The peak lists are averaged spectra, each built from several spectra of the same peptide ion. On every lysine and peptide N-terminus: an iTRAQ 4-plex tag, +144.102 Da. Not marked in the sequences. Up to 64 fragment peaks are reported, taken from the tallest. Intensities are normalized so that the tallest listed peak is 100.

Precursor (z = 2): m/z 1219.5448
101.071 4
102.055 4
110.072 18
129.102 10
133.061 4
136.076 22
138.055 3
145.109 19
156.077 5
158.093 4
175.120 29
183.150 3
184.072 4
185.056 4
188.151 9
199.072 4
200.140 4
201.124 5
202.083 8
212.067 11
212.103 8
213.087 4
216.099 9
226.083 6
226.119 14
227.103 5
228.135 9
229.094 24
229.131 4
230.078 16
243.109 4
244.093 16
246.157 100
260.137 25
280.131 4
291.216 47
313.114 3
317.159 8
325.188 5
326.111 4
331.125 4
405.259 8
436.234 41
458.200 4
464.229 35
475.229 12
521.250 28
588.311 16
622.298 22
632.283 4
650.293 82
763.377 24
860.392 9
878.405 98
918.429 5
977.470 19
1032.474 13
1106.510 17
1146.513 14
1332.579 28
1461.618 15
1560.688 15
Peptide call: DGFGELDVEGENNSNEINDAR
Match probability: 0.99
Elemental formula: C96[13C]3H152N29[15N]O42
Calculated mass: 2437.0751 Da
Share of listed intensity explained: 80%
Backbone bonds with an ion: 16 of 20
Marked peaks: 175.120 [y1 +R], 246.157 [y2 +A], 475.229 [y4 +ND], 588.311 [y5 +I], 918.429 [y8 +SNE], 1032.474 [y9 +N], 1146.513 [y10 +N], 1332.579 [y12 +GE], 1461.618 [y13 +E], 1560.688 [y14 +V], 260.137 [b1 +D], 317.159 [b2 +G], 464.229 [b3 +F], 521.250 [b4 +G], 650.293 [b5 +E], 763.377 [b6 +L], 878.405 [b7 +D], 977.470 [b8 +V], 1106.510 [b9 +E], 158.093 [y1-NH3], 229.131 [y2-NH3], 458.200 [y4-NH3], 632.283 [b5-H2O], 860.392 [b7-H2O], 436.234 [a3], 622.298 [a5], 184.072 [internal NS-H2O], 200.140 [internal IN-CO], 202.083 [internal NS], 216.099 [internal EN-CO], 226.083 [internal EN-H2O], 228.135 [internal IN], 229.094 [internal NN], 230.078 [internal ND], 244.093 [internal EN], 313.114 [internal SNE-H2O], 331.125 [internal SNE], 102.055 [Imm-E], 145.109 [cleaved tag]

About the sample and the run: The sample comes from Plasmodium falciparum. Fragmentation used: HCD.